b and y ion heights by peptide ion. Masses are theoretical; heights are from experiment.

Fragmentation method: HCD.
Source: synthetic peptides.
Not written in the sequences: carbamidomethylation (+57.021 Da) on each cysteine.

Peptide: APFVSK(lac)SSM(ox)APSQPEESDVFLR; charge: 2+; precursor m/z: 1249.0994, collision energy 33
169.097 53 b2
175.119 55 y1
316.166 63 b3
415.234 31 b4
435.271 13 y3
502.266 19 b5
534.340 74 y4
736.399 14 y6
865.441 25 y7
1091.520 77 y19 2+
1091.537 77 y9
1403.680 100 y12
1474.717 27 y13

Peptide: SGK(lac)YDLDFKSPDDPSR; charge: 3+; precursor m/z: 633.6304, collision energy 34
145.061 6 b2
175.119 14 y1
262.151 1 y2
343.659 8 y6 2+
345.177 63 b3
359.204 100 y3
387.175 2 y7 2+
451.222 6 y8 2+
474.231 19 y4
508.240 1 b4
524.757 7 y9 2+
582.270 5 y10 2+
589.258 8 y5
623.267 3 b5
638.812 8 y11 2+
686.310 49 y6
696.326 15 y12 2+
773.342 66 y7
777.857 20 y13 2+
851.378 3 b7
877.915 4 y14 2+
901.437 16 y8
906.426 2 y15 2+
1048.506 10 y9
1163.533 8 y10
1391.644 2 y12

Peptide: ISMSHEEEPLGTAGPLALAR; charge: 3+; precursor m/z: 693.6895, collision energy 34
175.119 14 y1
201.123 10 b2
246.156 5 y2
320.711 19 y6 2+
349.221 5 y7 2+
359.240 11 y3
407.674 1 b7 2+
419.196 1 b4
430.277 23 y4
435.264 1 y9 2+
472.195 3 b8 2+
520.721 21 b9 2+
543.361 15 y5
556.255 4 b5
568.843 2 y12 2+
577.263 2 b10 2+
605.774 2 b11 2+
640.414 60 y6
656.298 2 b12 2+
685.297 10 b6
697.436 100 y7
768.473 45 y8
814.340 18 b7
869.520 15 y9
926.542 56 y10
943.383 64 b8
1039.626 6 y11
1040.435 8 b9
1136.679 3 y12
1153.519 10 b10
1210.541 6 b11
1311.589 1 b12
1382.626 1 b13
1439.647 2 b14

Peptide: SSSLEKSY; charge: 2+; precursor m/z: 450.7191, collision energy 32
175.071 85 b2
182.081 48 y1
262.103 4 b3
269.113 19 y2
320.171 7 y5 2+
397.208 80 y3
526.251 100 y4
632.325 5 b6
639.335 36 y5
719.357 9 b7
726.367 70 y6
813.399 7 y7

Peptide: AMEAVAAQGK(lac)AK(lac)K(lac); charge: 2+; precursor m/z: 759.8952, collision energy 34
203.085 33 b2
219.134 57 y1
332.127 45 b3
403.165 42 b4
419.250 100 y2
490.287 32 y3
502.233 15 b5
573.270 13 b6
644.307 9 b7
690.403 8 y4
747.425 11 y5
829.387 3 b9
875.483 6 y6
946.520 6 y7
1017.557 5 y8
1029.503 3 b10
1100.541 2 b11
1116.626 2 y9